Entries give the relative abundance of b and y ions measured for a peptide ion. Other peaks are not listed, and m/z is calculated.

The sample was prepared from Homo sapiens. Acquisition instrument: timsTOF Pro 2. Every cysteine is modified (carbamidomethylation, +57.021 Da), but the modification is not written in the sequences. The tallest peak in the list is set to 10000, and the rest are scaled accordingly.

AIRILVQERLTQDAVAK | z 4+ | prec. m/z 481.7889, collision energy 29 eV
	218.150 → 6128 y2
	317.218 → 4624 y3
	341.230 → 5029 b3
	388.255 → 3872 y4
	454.314 → 2773 b4
	503.282 → 5664 y5
	567.398 → 4219 b5
	596.880 → 9019 b10^2+
	629.841 → 4912 y11^2+
	647.404 → 10000 b11^2+
	666.466 → 5894 b6
	679.375 → 6821 y12^2+
	711.433 → 4797 b12^2+
	768.946 → 5317 b13^2+
	794.525 → 2832 b7

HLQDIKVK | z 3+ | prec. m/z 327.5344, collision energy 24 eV
	244.184 → 4919 y4^2+
	246.181 → 6030 y2
	251.150 → 6748 b2
	374.276 → 7383 y3
	379.209 → 10000 b3
	494.236 → 9683 b4
	602.387 → 6748 y5
	607.320 → 1904 b5
	730.446 → 4683 y6

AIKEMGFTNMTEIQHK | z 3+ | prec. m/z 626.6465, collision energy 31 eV
	284.172 → 3438 y2
	313.223 → 3489 b3
	378.206 → 6196 y6^2+
	442.266 → 4531 b4
	443.726 → 7812 y7^2+
	500.748 → 9165 y8^2+
	525.314 → 3176 y4
	551.271 → 6040 y9^2+
	562.267 → 1302 b10^2+
	573.307 → 3489 b5
	612.791 → 6460 b11^2+
	630.328 → 3645 b6
	654.357 → 3958 y5
	755.405 → 10000 y6
	777.396 → 2551 b7
	783.358 → 6304 y13^2+
	847.405 → 7446 y14^2+
	866.413 → 3855 b15^2+
	878.444 → 4062 b8
	886.445 → 4375 y7
	992.487 → 5156 b9
	1000.488 → 2656 y8
	1101.536 → 4062 y9
	1123.527 → 3281 b10
	1594.760 → 3020 b14

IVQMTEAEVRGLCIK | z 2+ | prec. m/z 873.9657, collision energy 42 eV
	341.218 → 7617 b3
	420.228 → 6001 y3
	590.333 → 6460 y5
	702.349 → 2615 b6
	746.434 → 5386 y6
	845.503 → 7075 y7
	974.545 → 5464 y8
	1045.582 → 4153 y9
	1174.625 → 10000 y10
	1214.620 → 6230 b11
	1275.673 → 5845 y11
	1406.713 → 6846 y12

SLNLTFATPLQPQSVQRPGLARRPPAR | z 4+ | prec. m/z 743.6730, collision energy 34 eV
	201.123 → 8037 b2
	497.307 → 10000 y9^2+
	596.363 → 7720 y5
	747.404 → 6646 b7
	780.963 → 3608 y14^2+
	848.451 → 8228 b8
	1058.588 → 6836 b10
	1075.092 → 3291 b20^2+

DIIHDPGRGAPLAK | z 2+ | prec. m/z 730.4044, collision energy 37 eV
	428.287 → 4907 y4
	479.261 → 3120 b4
	499.324 → 4036 y5
	556.345 → 2661 y6
	594.288 → 3853 b5
	769.468 → 3762 y8
	866.521 → 10000 y9
	904.464 → 3120 b8
	981.548 → 5415 y10
	1032.522 → 3806 b10
	1118.607 → 3853 y11
	1242.659 → 4082 b12

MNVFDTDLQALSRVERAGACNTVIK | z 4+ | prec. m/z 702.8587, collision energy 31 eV
	246.091 → 10000 b2
	345.159 → 8242 b3
	492.228 → 6880 b4
	545.295 → 9121 y10^2+
	734.387 → 4160 y6
	823.329 → 3760 b7
	860.422 → 8638 b15^2+
	933.482 → 4880 y9
	993.549 → 6240 y18^2+
	1051.063 → 8320 y19^2+
	1159.100 → 3999 y21^2+
	1232.634 → 7520 y22^2+

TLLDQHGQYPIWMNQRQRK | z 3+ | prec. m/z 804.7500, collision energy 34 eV
	443.250 → 8047 b4
	708.367 → 5337 b6
	824.430 → 10000 y12^2+
	852.941 → 5864 y13^2+
	921.471 → 5713 y14^2+
	1043.013 → 6392 y16^2+
	1099.555 → 4888 y17^2+
	1153.564 → 4360 b10
	1697.810 → 6089 b14

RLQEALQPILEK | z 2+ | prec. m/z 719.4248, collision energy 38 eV
	389.239 → 4465 y3
	527.294 → 5786 b4
	598.331 → 4780 b5
	599.376 → 4717 y5
	711.415 → 10000 b6
	839.473 → 8364 b7
	1049.610 → 3523 b9
	1162.694 → 4905 b10
	1291.737 → 1636 b11